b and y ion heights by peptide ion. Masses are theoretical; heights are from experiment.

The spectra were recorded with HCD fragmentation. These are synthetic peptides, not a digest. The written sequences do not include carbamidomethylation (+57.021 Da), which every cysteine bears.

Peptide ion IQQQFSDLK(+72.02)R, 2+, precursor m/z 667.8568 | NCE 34
175.1190 30 y1+
242.1499 47 b2+
370.2085 12 b3+
375.2350 12 y2+
419.2269 2 y6++
488.3191 39 y3+
498.2671 3 b4+
603.3461 22 y4+
645.3355 1 b5+
690.3781 63 y5+
837.4465 81 y6+
965.5051 53 y7+
1093.5636 100 y8+
1221.6222 4 y9+

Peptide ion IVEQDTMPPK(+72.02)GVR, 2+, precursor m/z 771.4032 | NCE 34
175.1190 10 y1+
213.1598 20 b2+
331.2088 3 y3+
342.2024 3 b3+
363.2189 10 y6++
628.3777 10 y5+
725.4304 100 y6+
856.4709 15 y7+
957.5186 23 y8+
1072.5455 25 y9+
1200.6041 13 y10+
1329.6467 15 y11+
1428.7151 2 y12+

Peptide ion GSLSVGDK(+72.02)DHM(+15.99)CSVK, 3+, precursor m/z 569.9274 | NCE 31
145.0608 29 b2+
147.1128 73 y1+
246.1812 21 y2+
258.1448 18 b3+
333.2133 12 y3+
345.1768 32 b4+
444.2453 2 b5+
608.2692 100 b11++
632.7684 23 y10++

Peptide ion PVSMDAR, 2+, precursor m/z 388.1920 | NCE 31
175.1190 27 y1+
197.1284 27 b2+
246.1561 68 y2+
284.1605 5 b3+
290.1314 1 y5++
361.1830 4 y3+
415.2010 1 b4+
492.2235 6 y4+
530.2279 6 b5+
579.2555 100 y5+
678.3239 38 y6+

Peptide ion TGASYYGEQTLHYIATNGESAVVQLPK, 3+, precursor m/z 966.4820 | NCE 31
147.1128 18 y1+
159.0764 100 b2+
230.1135 62 b3+
244.1656 92 y2+
317.1456 29 b4+
342.2262 1 y6++
357.2496 26 y3+
480.2089 21 b5+
485.3082 21 y4+
584.3766 23 y5+
643.2722 15 b6+
654.7964 7 b12++
657.3566 1 y13++
683.4450 10 y6+
700.2937 1 b7+
736.3281 3 b13++
754.4822 12 y7+
792.8701 1 b14++
829.3363 5 b8+
841.5142 31 y8+
863.9598 7 y16++
878.9125 2 b16++
964.4447 3 b18++
970.5568 7 y9+
1027.5782 11 y10+
1028.9659 2 b19++
1035.0549 4 y19++
1058.4425 4 b10+
1128.0869 24 y21++
1141.6212 11 y11+
1157.5348 4 b22++
1207.0690 2 b23++
1209.6187 23 y22++
1242.6688 10 y12+
1271.0983 2 b24++
1291.1503 10 y23++
1308.5854 4 b12+
1313.7059 18 y13+
1334.6663 7 y24++
1426.7900 9 y14+
1584.7329 7 b14+
1589.8534 4 y15+
1726.9122 3 y16+
1839.9963 1 y17+

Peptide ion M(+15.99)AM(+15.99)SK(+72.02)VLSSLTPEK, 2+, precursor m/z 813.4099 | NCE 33
147.1128 100 y1+
219.0798 15 b2+
366.1152 16 b3+
373.2082 73 y3+
474.2558 27 y4+
653.2633 9 b5+
674.3719 12 y6+
761.4039 19 y7+
874.4880 19 y8+
973.5565 24 y9+
1260.7046 22 y11+

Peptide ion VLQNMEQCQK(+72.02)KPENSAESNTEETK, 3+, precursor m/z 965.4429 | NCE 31
147.1128 18 y1+
213.1598 97 b2+
248.1605 19 y2+
341.2183 10 b3+
377.2031 9 y3+
455.2613 13 b4+
504.7276 7 y9++
586.3018 14 b5+
607.2933 62 y5+
715.3444 9 b6+
721.3363 7 y6+
782.3603 16 y14++
808.3683 25 y7+
843.4029 7 b7+
1008.4480 19 y9+
1095.4800 17 y10+
1131.4922 25 b9+
1209.5229 10 y11+
1435.6183 100 y13+
1563.7133 4 y14+
1763.8293 5 y15+

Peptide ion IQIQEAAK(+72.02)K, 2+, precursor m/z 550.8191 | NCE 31
147.1128 41 y1+
242.1499 100 b2+
355.2340 5 b3+
373.7058 1 y6++
418.2660 19 y3+
430.2478 5 y7++
483.2926 2 b4+
489.3031 13 y4+
618.3457 25 y5+
746.4043 18 y6+
754.4094 8 b7+
859.4883 70 y7+
987.5469 10 y8+

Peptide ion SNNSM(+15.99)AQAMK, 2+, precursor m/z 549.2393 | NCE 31
147.1128 61 y1+
202.0822 68 b2+
278.1533 15 y2+
316.1252 13 b3+
348.1644 4 y6++
349.1904 44 y3+
391.6804 8 y7++
448.7019 10 y8++
477.2490 20 y4+
548.2861 100 y5+
695.3215 26 y6+
782.3535 49 y7+
820.3254 17 b8+
896.3964 41 y8+